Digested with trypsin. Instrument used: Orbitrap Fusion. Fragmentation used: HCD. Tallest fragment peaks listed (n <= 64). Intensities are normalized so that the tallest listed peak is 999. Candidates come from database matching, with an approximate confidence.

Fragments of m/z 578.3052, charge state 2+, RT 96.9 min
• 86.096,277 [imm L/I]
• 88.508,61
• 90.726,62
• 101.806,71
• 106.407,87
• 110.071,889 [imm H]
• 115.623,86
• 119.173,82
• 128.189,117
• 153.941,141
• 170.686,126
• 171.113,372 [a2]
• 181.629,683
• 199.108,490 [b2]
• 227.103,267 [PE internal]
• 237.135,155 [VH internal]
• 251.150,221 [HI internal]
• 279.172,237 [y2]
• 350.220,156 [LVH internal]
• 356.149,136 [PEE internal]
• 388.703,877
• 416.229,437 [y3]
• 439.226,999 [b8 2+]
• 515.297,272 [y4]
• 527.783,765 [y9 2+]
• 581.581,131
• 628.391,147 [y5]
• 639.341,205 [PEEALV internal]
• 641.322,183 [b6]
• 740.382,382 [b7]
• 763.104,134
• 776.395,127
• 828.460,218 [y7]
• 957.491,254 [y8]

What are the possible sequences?
  TPEEALVHIF (prob. 99%)

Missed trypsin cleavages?
No.

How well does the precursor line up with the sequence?
The error is -1.1 ppm, given a calculated m/z of 578.3059.

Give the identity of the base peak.
The peak at m/z 439.226 is assigned to b8 2+, which represents the first 8 residues (TPEEALVH), charge 2+.